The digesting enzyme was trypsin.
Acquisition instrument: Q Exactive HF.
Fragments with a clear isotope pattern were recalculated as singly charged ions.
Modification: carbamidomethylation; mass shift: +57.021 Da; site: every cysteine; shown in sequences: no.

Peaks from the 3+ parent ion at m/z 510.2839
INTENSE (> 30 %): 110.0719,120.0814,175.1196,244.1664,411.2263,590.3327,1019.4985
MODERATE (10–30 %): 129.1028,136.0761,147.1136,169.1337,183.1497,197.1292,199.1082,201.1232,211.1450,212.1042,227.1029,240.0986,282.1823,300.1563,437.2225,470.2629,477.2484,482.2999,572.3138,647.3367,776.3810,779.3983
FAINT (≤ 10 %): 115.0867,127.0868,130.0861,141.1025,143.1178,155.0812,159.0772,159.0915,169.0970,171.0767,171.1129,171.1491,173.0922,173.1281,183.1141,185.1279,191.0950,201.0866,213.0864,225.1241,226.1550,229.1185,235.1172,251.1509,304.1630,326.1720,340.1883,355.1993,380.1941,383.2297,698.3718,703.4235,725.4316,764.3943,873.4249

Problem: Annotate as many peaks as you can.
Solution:
147.11  y1
244.17  y2
470.26  y4
698.37  y6
235.12  b2
477.25  b4
590.33  b5
703.42  b6
129.10  y1-H2O
130.09  y1-NH3
226.16  y2-H2O
355.20  y3-H2O
326.17  internal EVP
340.19  internal PEL
110.07  imm. H

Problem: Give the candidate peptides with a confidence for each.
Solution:
* HPELLLQEVPEPK - high, 99%

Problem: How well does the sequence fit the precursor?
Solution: The theoretical value, m/z 510.2838, yields a relative error of +0.1 ppm.

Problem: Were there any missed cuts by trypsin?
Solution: Zero.